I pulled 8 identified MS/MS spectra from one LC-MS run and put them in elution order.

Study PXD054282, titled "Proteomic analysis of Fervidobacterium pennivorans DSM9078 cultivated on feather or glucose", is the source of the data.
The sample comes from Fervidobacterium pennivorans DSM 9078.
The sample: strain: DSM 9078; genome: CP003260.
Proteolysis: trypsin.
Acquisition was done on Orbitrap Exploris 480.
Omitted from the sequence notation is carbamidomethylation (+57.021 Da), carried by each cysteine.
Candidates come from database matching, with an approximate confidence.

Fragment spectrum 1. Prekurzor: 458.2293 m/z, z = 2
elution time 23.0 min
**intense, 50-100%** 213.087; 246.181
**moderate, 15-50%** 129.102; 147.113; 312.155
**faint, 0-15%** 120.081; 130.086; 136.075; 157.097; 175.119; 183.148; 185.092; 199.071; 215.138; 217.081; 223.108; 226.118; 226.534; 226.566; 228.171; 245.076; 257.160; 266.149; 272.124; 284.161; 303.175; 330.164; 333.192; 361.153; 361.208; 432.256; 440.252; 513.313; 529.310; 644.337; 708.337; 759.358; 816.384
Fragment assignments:
a2 129.10
b2 157.10
y1 175.12
b3 272.12
y4 432.26
y5 529.31
y6 644.34
y7 759.36
y8 816.38
Putative IDs:
1. VGDDPIGSR (confidence 90%)

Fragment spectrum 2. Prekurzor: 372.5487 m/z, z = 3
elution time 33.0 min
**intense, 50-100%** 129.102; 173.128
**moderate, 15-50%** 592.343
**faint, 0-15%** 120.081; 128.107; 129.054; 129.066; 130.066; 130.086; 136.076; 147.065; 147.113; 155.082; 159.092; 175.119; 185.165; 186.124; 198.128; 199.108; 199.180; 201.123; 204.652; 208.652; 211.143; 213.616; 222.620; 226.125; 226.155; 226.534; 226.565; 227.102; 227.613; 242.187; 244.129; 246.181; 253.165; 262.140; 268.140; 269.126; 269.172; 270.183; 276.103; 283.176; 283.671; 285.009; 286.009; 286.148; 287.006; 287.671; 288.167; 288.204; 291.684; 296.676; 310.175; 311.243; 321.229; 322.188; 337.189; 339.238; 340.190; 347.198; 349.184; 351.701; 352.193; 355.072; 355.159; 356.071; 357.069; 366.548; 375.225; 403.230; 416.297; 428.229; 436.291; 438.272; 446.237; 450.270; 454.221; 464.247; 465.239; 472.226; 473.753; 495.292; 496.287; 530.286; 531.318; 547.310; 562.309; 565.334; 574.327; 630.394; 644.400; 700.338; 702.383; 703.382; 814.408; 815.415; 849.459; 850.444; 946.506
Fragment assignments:
y1-18 129.10
y1-17 130.09
y1 147.11
imm. W 159.09
y3^2 208.65
b3-18^2 227.61
b2-18 268.14
b2-17 269.13
b2 286.15
precursor-18^3 366.55
y3 416.30
b3-18 454.22
b3 472.23
y4 531.32
y5 644.40
b5 700.34
Putative IDs:
1. ERWLDLRK (confidence 85%)

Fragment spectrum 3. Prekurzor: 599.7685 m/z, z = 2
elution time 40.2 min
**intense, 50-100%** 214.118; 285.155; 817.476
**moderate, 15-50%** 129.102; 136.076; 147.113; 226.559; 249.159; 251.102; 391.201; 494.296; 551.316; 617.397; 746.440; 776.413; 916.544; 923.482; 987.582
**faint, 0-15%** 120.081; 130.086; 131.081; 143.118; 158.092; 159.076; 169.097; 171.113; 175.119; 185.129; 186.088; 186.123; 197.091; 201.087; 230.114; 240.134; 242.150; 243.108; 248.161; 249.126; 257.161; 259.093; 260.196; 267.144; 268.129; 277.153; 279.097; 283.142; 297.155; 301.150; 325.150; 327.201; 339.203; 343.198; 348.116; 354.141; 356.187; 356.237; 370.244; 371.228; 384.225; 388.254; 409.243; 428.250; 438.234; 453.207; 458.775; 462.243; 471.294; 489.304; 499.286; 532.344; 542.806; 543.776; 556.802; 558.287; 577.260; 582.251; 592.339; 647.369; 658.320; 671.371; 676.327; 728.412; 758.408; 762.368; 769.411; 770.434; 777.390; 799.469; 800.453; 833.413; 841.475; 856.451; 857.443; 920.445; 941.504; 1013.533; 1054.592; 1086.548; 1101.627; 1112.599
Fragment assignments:
y1-18 129.10
y1-17 130.09
imm. Y 136.08
y1 147.11
a2 251.10
b2 279.10
y3-64 327.20
b3-18 348.12
y3 391.20
y6 762.37
y7-64 769.41
y7 833.41
y8 920.45
Putative IDs:
1. DYSAELEPM[Oxidation]K (confidence 90%)

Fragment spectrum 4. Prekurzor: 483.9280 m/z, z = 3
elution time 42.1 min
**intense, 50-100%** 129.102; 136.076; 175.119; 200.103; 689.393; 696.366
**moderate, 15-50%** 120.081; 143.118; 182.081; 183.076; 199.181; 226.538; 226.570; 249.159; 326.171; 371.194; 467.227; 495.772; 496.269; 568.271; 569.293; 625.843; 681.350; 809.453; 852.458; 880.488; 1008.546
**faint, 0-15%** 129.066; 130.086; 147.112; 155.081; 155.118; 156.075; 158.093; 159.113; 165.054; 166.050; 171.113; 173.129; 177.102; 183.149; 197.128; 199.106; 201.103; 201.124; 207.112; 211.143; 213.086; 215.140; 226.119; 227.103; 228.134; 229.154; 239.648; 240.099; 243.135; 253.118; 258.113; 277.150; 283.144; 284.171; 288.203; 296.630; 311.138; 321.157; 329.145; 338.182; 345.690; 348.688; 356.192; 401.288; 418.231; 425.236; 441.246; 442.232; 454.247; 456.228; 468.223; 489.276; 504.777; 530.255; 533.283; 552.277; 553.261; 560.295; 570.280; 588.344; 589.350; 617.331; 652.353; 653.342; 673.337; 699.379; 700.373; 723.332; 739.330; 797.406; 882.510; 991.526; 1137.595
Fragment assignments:
imm. Y 136.08
y1-17 158.09
y1 175.12
b2-17 183.08
b2 200.10
internal LE-28 215.14
internal LE 243.14
internal EQA-18 311.14
internal EQA 329.15
y5^2 348.69
internal QLE 371.19
b4 442.23
y3 467.23
y8-18^2 495.77
y8-17^2 496.27
y8^2 504.78
b5-18 552.28
b5-17 553.26
y9-18^2 560.30
y4 568.27
y9^2 569.29
b5 570.28
y10-17^2 617.33
y10^2 625.84
y11-17^2 681.35
y5 696.37
y6 809.45
y7 880.49
b8 882.51
y8-17 991.53
y8 1008.55
y9 1137.60
Putative IDs:
1. AQLEQAIKTYER (confidence 98%)

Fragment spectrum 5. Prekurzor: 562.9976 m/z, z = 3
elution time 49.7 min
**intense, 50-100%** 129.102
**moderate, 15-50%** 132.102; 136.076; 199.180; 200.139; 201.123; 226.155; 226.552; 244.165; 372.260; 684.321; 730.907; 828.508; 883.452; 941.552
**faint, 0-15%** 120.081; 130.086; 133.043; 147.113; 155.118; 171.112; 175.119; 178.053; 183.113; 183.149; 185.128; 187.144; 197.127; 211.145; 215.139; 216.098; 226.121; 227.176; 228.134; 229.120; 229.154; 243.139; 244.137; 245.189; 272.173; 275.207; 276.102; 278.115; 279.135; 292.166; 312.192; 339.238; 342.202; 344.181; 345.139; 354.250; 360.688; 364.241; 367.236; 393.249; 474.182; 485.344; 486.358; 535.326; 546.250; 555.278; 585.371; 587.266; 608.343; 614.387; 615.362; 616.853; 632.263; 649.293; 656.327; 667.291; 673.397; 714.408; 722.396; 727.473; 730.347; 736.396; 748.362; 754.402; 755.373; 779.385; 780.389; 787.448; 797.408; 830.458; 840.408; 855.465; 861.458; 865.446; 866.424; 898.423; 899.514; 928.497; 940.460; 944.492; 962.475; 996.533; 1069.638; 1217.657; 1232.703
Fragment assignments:
y1-18 129.10
y1-17 130.09
imm. Y 136.08
y1 147.11
a2 199.18
y2-18 226.16
b2 227.18
y2 244.17
b3 342.20
y3-18 354.25
y3 372.26
y9^2 535.33
y5 585.37
y10-17^2 608.34
y10^2 616.85
y11^2 673.40
y6 714.41
y12-17^2 722.40
y12^2 730.91
y13^2 787.45
y8 941.55
y9 1069.64
y10 1232.70
Putative IDs:
1. IIDIYKLNEVNKPK (confidence 99%)

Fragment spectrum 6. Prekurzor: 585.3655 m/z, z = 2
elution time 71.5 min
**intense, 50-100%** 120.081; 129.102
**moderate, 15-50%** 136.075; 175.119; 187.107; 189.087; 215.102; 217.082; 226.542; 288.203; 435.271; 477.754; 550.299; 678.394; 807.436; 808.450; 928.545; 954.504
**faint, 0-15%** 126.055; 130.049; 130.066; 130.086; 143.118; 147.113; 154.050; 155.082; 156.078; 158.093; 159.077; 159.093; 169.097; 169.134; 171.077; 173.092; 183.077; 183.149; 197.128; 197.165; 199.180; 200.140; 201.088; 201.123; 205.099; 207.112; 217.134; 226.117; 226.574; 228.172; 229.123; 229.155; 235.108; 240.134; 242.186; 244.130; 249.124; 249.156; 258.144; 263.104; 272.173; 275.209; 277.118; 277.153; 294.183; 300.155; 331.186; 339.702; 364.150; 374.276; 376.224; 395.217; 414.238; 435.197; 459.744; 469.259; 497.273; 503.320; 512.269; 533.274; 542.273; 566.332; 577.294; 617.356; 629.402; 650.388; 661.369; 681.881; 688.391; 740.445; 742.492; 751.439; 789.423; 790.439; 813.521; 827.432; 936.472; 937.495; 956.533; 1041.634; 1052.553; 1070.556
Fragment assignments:
y1-17 158.09
y1 175.12
b2 242.19
y2 288.20
y5 629.40
y6 742.49
y7 813.52
y8 928.55
y9 1041.63
Putative IDs:
1. KIDALILDLR (confidence 90%)

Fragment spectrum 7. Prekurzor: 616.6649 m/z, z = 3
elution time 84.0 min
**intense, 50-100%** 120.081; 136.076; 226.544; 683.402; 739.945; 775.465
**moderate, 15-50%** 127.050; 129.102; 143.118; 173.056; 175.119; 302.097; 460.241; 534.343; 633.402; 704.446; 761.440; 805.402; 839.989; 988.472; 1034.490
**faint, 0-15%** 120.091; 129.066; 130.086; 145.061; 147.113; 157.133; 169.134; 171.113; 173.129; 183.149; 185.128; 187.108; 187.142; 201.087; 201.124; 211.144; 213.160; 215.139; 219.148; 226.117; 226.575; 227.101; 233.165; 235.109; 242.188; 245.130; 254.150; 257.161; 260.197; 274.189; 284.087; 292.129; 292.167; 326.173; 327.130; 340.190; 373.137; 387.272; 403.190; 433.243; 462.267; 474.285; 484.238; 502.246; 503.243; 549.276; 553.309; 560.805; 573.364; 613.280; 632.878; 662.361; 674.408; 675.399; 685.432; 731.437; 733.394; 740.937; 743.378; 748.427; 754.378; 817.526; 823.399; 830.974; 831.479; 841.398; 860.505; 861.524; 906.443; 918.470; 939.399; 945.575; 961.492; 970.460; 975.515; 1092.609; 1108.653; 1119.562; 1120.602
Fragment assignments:
imm. F 120.08
y1-18 129.10
y1-17 130.09
imm. Y 136.08
y1 147.11
y2-18 242.19
y2 260.20
b2 292.17
b4 462.27
y4 474.29
y5 573.36
y6 674.41
b6 754.38
y7 761.44
b7-18 823.40
b7 841.40
y8 860.51
b8-18 970.46
b8 988.47
Putative IDs:
1. KYGLYESFVSTVDVIK (confidence 99%)

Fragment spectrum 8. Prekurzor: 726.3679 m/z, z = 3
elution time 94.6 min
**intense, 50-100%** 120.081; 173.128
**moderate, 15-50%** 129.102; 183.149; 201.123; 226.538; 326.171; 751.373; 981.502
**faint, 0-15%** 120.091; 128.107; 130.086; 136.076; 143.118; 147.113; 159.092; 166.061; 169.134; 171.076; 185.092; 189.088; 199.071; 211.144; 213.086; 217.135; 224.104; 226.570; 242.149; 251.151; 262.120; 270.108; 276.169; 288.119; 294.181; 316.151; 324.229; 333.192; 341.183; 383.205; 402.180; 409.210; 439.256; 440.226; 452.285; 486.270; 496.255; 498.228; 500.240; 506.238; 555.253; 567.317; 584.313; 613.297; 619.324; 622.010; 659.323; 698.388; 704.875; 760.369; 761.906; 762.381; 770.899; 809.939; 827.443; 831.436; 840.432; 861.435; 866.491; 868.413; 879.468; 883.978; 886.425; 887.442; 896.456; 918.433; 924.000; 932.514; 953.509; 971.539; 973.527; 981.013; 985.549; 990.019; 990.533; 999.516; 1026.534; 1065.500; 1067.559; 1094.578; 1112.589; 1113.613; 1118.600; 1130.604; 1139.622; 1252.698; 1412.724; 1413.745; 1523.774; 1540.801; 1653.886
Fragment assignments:
imm. F 120.08
y1-18 129.10
y1-17 130.09
imm. Y 136.08
y1 147.11
imm. W 159.09
a2 189.09
b2-18 199.07
b3-18 270.11
b3 288.12
y2 333.19
y3 496.26
b5-18 498.23
y4 659.32
b14-17^2 751.37
y5 760.37
y13^2 831.44
b8-18 868.41
b8 886.43
y14-17^2 887.44
y7 918.43
y16^2 981.01
b9-18 981.50
b9 999.52
y8 1065.50
b10-18 1094.58
b10 1112.59
Putative IDs:
1. ESAVEVRDLLFGTTYYWK (confidence 99%)